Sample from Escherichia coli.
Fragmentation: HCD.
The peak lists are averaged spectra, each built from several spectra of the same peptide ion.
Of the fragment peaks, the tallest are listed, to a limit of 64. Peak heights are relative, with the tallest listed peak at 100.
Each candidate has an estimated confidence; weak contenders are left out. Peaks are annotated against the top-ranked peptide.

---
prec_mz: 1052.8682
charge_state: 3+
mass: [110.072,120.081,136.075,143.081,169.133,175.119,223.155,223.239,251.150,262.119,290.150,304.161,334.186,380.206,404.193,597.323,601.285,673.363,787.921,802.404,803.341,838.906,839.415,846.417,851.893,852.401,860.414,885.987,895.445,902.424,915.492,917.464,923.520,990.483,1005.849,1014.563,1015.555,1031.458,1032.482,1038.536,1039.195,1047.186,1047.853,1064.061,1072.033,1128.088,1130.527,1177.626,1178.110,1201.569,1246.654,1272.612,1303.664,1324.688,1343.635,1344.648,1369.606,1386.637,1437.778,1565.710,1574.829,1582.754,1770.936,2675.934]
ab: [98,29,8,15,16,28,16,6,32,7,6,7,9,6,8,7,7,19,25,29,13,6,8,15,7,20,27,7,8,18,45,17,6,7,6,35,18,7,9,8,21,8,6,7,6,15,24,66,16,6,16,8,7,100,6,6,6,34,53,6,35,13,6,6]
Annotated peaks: imm H (110.072) | imm F (120.081) | imm Y (136.075) | b1 (143.081) | y1 (175.119) | internal HL-CO (223.155) | internal HL (251.150) | internal FN (262.119) | b2 (290.150) | y2 (304.161) | internal PVH (334.186) | b3 (404.193) | b10 2+ (601.285) | y5 (673.363) | y12 2+ (787.921) | y6 (802.404) | b6 (803.341) | b15-NH3 2+ (851.893) | b15 2+ (860.414) | y14 2+ (885.987) | b7 (902.424) | y7 (915.492) | b17 2+ (990.483) | y8 (1014.563) | y8 iso1 (1015.555) | b8 (1031.458) | precursor-NH3 3+ (1047.186) | b18 2+ (1072.033) | y19 2+ (1128.088) | b9 (1130.527) | y9 (1177.626) | b20 2+ (1178.110) | b10 (1201.569) | b11 (1272.612) | y22 2+ (1303.664) | y10 (1324.688) | b12-NH3 (1369.606) | b12 (1386.637) | y11 (1437.778) | b14-NH3 (1565.710) | y12 (1574.829) | b14 (1582.754) | y14 (1770.936)
Interpretation: [+43.0058]-VFNFDHVEVAANPVHLFYVLEQQIER
Estimated confidence: 99%
PTMs: carbamylation on the N-terminus
Formula: C146H214N38O41
Matched intensity: 82%
Source protein: Serine/threonine kinase YeaG (yeaG, P0ACY3)
Protein positions: 431-456
Stretches of unproven order: D5-H6, P13-V14, Q22-I24